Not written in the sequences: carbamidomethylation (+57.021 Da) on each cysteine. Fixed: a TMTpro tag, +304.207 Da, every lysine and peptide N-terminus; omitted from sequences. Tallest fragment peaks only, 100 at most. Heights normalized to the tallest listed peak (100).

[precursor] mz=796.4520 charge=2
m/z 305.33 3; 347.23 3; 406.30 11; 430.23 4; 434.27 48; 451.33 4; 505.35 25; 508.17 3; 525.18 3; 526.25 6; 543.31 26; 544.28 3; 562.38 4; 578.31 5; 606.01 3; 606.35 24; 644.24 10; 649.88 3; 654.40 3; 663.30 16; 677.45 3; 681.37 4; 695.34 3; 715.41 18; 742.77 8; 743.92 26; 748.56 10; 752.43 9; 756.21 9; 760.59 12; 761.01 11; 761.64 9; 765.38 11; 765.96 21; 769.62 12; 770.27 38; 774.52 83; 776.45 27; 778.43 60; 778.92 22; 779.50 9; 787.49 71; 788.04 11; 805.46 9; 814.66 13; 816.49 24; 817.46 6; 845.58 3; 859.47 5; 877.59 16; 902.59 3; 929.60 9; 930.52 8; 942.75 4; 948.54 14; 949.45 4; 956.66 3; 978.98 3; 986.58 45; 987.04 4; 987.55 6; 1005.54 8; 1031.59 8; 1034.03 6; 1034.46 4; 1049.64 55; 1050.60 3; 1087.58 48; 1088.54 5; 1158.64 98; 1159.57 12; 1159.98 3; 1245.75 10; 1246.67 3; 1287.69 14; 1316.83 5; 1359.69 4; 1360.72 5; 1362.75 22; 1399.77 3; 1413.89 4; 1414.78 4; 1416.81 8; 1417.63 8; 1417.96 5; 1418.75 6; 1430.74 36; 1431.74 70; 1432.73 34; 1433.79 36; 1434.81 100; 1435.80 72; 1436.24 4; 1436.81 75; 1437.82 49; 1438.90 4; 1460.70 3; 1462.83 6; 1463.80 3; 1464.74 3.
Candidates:
1. EATGLTATPVATR (high, 99%)
Mods: only the fixed ones; Calculated monoisotopic mass: 1590.8902 Da; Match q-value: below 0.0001; Protein match: Coproporphyrinogen III oxidase (KY5_6205, A0A291QIE4); Location: 393-405; Order not fixed by the main ion series: P9-V10, T12-R13
Identified fragments:
mz,ion
347.23,y3
406.30,a1
434.27,b1
505.35,b2
526.25,y5-17
543.31,y5
578.31,a3
606.35,b3
644.24,y6
663.30,b4
715.41,y7
748.56,a5
776.45,b5
787.49,p-18^2
816.49,y8
817.46,y8 iso1
859.47,b6-18
877.59,b6
929.60,y9
948.54,b7
949.45,b7 iso1
986.58,y10
1031.59,b8-18
1049.64,b8
1050.60,b8 iso1
1087.58,y11
1088.54,y11 iso1
1158.64,y12
1159.57,y12 iso1
1245.75,b10
1246.67,b10 iso1
1316.83,b11
1399.77,b12-18

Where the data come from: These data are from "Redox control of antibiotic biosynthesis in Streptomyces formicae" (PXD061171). The sample derives from Streptomyces formicae. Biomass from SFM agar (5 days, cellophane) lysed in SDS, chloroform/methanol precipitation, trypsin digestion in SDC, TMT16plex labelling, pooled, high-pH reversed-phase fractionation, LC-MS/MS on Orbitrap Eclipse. Conditions of this sample: material: whole-cell biomass; medium: SFM agar; time: 5 days growth. The protein sample was treated with trypsin for digestion. Instrument: Orbitrap Eclipse (fragmentation by CID). Fragment m/z values are accurate only to about 0.5.